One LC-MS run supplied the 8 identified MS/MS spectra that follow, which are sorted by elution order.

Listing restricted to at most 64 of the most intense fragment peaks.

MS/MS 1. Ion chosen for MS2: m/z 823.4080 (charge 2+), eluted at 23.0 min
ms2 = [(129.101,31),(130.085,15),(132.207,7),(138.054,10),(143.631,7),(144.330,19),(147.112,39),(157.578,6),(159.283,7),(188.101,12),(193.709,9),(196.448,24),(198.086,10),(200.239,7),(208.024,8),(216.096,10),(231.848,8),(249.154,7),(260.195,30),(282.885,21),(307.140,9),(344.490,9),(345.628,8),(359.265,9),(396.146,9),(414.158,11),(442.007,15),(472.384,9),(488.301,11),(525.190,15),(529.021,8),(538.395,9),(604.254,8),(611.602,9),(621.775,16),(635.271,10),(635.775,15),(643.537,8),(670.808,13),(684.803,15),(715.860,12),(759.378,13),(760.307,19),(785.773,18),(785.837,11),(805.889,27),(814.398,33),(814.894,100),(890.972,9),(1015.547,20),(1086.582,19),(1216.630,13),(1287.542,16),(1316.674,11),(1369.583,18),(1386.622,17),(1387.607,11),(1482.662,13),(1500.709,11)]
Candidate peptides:
- QSNTEANQREEVLK, probability 0.99
Modified residues: none; Calculated monoisotopic mass: 1644.8067 Da; Mass error: -3.2 ppm; Species: Sparus aurata
Fragment assignments: y1-H2O at 129.101; y1-NH3 at 130.085; y1 at 147.112; a2 at 188.101; b2-H2O at 198.086; b2 at 216.096; y2 at 260.195; y3 at 359.265; b4-NH3 at 414.158; y4 at 488.301; b11-H2O(2+) at 635.271; b11-H2O(2+) iso1 at 635.775; b12-H2O(2+) at 684.803; y12(2+) at 715.860; y13(2+) at 759.378; prec-H2O(2+) at 814.398; prec-NH3(2+) at 814.894; y8 at 1015.547; y9 at 1086.582; b11 at 1287.542; y11 at 1316.674; b12-NH3 at 1369.583; b12 at 1386.622; b13-NH3 at 1482.662; y13-NH3 at 1500.709

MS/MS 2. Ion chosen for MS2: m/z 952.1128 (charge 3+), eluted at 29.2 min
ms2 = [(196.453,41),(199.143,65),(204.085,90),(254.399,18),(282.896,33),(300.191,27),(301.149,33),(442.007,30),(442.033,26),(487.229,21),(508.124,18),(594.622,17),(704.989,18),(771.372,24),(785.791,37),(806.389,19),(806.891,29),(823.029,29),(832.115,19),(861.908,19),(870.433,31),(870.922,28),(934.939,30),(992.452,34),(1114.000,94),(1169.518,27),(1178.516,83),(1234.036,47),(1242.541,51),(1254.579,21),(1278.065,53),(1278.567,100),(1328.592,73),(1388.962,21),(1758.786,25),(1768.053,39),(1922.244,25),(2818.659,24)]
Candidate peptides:
- VVTAQENEDEQASSESGGQTPGPQRPR, probability 0.90
Modified residues: none; Calculated monoisotopic mass: 2853.3125 Da; Mass error: +1.4 ppm; Species: Sparus aurata
Fragment assignments: b2 at 199.143; b3 at 300.191; int. TAQ at 301.149; y16(2+) at 806.389; y16(2+) iso1 at 806.891; y17-NH3(2+) at 861.908; y18(2+) at 934.939; y19(2+) at 992.452; y21(2+) at 1114.000; y22-H2O(2+) at 1169.518; y22(2+) at 1178.516; y23-NH3(2+) at 1234.036; y23(2+) at 1242.541; y24(2+) at 1278.065; y24(2+) iso1 at 1278.567; y25(2+) at 1328.592

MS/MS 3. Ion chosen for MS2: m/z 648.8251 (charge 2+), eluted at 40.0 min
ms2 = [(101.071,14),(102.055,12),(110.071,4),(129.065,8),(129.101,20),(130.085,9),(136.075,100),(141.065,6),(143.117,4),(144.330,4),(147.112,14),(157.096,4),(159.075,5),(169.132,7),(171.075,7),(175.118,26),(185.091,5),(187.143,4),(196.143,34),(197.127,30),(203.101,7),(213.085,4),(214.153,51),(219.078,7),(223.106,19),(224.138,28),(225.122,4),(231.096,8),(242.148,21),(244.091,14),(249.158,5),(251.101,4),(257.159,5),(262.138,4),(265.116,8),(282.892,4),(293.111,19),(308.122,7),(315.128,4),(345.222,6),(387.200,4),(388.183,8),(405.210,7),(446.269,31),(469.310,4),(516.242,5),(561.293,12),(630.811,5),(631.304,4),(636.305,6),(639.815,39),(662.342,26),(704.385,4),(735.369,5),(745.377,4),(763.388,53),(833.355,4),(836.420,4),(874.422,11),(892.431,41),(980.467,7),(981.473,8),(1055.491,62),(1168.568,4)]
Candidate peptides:
- QLYETTDTAVR, probability 0.99
Modified residues: none; Calculated monoisotopic mass: 1295.6357 Da; Mass error: -0.1 ppm; Species: Sparus aurata
Fragment assignments: a1 at 101.071; imm E at 102.055; imm Y at 136.075; y1 at 175.118; int. TT-H2O at 185.091; int. TT at 203.101; int. ET-H2O at 213.085; a2 at 214.153; b2-H2O at 224.138; b2-NH3 at 225.122; int. ET at 231.096; b2 at 242.148; y2-NH3 at 257.159; int. YE-CO at 265.116; int. YE at 293.111; y3 at 345.222; b3-H2O at 387.200; b3-NH3 at 388.183; b3 at 405.210; y4 at 446.269; b4-H2O at 516.242; y5 at 561.293; prec-H2O(2+) at 639.815; y6 at 662.342; y7-H2O at 745.377; y7 at 763.388; b7-H2O at 833.355; y8-H2O at 874.422; y8 at 892.431; y9 at 1055.491; y10 at 1168.568

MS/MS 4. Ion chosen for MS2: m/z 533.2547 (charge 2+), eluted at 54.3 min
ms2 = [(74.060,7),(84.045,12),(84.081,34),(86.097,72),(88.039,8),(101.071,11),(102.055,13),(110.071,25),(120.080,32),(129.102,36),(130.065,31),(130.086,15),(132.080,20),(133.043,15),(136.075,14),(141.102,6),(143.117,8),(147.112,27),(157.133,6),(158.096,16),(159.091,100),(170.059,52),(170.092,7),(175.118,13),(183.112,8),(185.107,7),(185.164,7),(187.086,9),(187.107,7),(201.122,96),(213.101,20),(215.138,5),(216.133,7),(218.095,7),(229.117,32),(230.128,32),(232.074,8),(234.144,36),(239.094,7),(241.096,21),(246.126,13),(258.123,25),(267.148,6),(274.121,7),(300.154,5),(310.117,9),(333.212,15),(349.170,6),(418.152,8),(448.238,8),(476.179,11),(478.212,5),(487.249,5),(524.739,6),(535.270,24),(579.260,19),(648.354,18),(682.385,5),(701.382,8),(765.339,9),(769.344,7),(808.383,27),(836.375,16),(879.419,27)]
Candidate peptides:
- WAC[Carbamidomethyl]ISDVSK, probability 0.99
Modified residues: carbamidomethylation on C3; Calculated monoisotopic mass: 1064.4961 Da; Mass error: -1.2 ppm; Species: Sparus aurata
Fragment assignments: imm K-NH3 at 84.081; imm L/I at 86.097; imm D at 88.039; y1-H2O at 129.102; y1-NH3 at 130.086; imm C(cam) at 133.043; y1 at 147.112; imm W at 159.091; y2-H2O at 216.133; a2 at 230.128; y2 at 234.144; b2 at 258.123; y3 at 333.212; b3 at 418.152; y4 at 448.238; int. C[Carbamidomethyl]ISD at 476.179; prec-NH3(2+) at 524.739; y5 at 535.270; y6 at 648.354; y7 at 808.383; y8 at 879.419

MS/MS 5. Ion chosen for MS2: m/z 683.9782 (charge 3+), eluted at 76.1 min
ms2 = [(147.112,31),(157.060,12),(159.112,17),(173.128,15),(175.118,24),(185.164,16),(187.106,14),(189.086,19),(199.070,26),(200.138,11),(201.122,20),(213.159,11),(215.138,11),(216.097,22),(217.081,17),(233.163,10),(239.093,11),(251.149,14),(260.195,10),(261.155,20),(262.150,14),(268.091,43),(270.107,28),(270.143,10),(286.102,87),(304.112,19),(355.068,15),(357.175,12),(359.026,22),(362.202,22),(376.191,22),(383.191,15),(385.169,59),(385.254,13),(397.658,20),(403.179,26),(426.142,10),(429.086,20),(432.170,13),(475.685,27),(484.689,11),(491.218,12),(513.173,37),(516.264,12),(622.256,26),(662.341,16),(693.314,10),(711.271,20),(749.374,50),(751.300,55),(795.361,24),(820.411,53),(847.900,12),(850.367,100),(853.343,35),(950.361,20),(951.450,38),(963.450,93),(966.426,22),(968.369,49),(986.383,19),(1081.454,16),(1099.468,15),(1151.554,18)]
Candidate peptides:
- [Acetyl]-MDHSPTTSSLMASSNVTNK, probability 0.99
Modified residues: acetylation on the N-terminus; Calculated monoisotopic mass: 2048.9143 Da; Mass error: -0.7 ppm; Species: Sparus aurata
Fragment assignments: y1 at 147.112; y2 at 261.155; y3 at 362.202; b7-H2O(2+) at 397.658; b3 at 426.142; b9-H2O(2+) at 484.689; b4 at 513.173; y6 at 662.341; b6 at 711.271; y7 at 749.374; y8 at 820.411; y9 at 951.450; b9-H2O at 968.369; b9 at 986.383; b10-H2O at 1081.454; b10 at 1099.468

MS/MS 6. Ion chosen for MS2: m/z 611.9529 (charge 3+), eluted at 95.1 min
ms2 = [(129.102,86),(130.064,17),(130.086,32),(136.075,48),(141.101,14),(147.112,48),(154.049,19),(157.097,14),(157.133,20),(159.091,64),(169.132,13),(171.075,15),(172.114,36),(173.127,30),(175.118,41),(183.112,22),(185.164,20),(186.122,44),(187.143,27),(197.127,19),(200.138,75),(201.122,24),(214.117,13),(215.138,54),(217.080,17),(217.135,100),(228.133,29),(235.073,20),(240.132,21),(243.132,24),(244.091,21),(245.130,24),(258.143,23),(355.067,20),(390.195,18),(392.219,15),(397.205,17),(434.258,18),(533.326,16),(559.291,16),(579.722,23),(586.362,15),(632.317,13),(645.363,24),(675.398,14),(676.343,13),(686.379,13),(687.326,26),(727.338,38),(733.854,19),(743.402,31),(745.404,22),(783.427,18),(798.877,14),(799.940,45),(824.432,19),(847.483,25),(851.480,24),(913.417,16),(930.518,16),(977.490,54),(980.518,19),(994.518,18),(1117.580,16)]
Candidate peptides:
- KVQDTDFSWAQMSYK, probability 0.90
Modified residues: none; Calculated monoisotopic mass: 1832.8403 Da; Mass error: -1.9 ppm; Species: Sparus aurata
Fragment assignments: y1-H2O at 129.102; y1-NH3 at 130.086; imm Y at 136.075; y1 at 147.112; imm W at 159.091; y3 at 397.205; b6 at 687.326; y6 at 727.338; y7 at 913.417

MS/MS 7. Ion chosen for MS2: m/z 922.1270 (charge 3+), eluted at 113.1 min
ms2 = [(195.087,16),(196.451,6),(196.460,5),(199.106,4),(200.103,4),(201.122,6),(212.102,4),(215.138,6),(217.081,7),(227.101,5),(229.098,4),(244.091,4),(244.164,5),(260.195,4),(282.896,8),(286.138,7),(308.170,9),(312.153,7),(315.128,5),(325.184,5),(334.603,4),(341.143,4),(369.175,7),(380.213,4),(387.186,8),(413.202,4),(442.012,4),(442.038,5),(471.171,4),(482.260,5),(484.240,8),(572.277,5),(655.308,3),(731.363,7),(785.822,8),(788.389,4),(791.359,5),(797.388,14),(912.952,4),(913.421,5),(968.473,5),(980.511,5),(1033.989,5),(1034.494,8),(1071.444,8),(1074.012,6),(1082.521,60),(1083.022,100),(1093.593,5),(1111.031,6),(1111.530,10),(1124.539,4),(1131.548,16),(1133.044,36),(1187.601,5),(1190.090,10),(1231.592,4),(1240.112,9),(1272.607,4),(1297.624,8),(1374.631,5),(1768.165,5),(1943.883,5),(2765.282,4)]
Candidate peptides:
- AVDTLTPMGEQQREDITSSAQFALR, probability 0.90
Modified residues: none; Calculated monoisotopic mass: 2763.3498 Da; Mass error: +3.4 ppm; Species: Sparus aurata
Fragment assignments: b3 at 286.138; int. GEQ at 315.128; b4-H2O at 369.175; b4 at 387.186; b5-H2O at 482.260; y17(2+) at 968.473; y9 at 980.511; y18(2+) at 1033.989; y18(2+) iso1 at 1034.494; y19-NH3(2+) at 1074.012; y19(2+) at 1082.521; y19(2+) iso1 at 1083.022; y10 at 1093.593; y20-NH3(2+) at 1124.539; y20(2+) at 1133.044; y22-NH3(2+) at 1231.592; y22(2+) at 1240.112; y23(2+) at 1297.624

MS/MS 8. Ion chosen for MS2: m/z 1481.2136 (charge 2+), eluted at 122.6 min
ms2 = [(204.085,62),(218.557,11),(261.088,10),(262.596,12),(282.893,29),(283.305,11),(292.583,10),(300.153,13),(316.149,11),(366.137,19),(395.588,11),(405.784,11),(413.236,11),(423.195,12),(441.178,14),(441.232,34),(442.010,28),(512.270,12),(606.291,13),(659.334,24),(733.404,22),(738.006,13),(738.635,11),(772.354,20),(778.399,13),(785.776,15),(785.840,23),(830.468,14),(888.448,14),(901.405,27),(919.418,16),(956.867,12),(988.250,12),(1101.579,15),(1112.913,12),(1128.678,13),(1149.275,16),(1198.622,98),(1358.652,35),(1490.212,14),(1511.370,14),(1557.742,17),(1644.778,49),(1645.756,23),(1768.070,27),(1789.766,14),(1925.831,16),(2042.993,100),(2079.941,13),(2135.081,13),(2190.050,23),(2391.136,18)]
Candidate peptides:
- MEPTIEAFPTTVSAQC[Carbamidomethyl]PPAAEGTSLVEK, probability 0.90
Modified residues: carbamidomethylation on C16; Calculated monoisotopic mass: 2960.4147 Da; Mass error: -0.7 ppm; Species: Sparus aurata
Fragment assignments: b2 at 261.088; int. PTT at 300.153; b4-H2O at 441.178; int. EPTI at 441.232; int. PTIEA at 512.270; int. PTIEAF at 659.334; y7 at 733.404; b7 at 772.354; b8-H2O at 901.405; b8 at 919.418; y11 at 1101.579; y12 at 1198.622; y13 at 1358.652; y15 at 1557.742; y16 at 1644.778; y20 at 2042.993; y21 at 2190.050

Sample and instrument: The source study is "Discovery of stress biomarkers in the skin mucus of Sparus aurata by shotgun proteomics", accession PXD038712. Sample from Sparus aurata. The digesting enzyme was trypsin. Instrument for these spectra: Q Exactive.